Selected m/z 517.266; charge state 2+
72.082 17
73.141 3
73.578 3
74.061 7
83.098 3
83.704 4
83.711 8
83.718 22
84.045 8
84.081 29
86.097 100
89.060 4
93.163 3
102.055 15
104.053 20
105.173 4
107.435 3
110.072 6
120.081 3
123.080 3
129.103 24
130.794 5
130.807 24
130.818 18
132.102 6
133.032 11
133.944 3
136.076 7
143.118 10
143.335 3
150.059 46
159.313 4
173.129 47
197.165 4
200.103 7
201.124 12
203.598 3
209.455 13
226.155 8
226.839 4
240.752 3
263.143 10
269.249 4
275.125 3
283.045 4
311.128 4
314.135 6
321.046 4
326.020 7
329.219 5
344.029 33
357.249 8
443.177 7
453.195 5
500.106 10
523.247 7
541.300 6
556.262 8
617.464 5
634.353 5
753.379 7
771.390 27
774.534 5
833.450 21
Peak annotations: [(150.059, "y1+"), (263.143, "y2+"), (329.219, "b3+"), (541.300, "b5+"), (771.390, "b7+"), (753.379, "b7-H2O+"), (314.135, "int PDT"), (443.177, "int PDTE"), (556.262, "int PDTEL"), (74.061, "T immonium"), (84.045, "E-H2O immonium"), (84.081, "K-NH3 immonium"), (86.097, "L/I immonium"), (102.055, "E immonium"), (104.053, "M immonium")]
Likeliest peptide: KSLPDTELM
Match confidence: 98%
Elemental formula: C44H76N10O16S
Theoretical neutral mass: 1032.5161 Da
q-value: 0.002
Protein: Proliferation marker protein Ki-67 (MKI67, P46013)
Position in protein: 968-976
Species: Homo sapiens
Observed mass: 1032.517 Da
Order not fixed by the main ion series: K1-L3, P4-D5, T6-E7

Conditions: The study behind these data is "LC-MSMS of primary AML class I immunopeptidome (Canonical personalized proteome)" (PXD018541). The sample was obtained from Homo sapiens. Sample conditions: material: leukemic blasts; clinical group: acute myeloid leukemia; extract: MHC class I peptides. Enzyme: none (no digestion step). Which instrument? Q Exactive HF.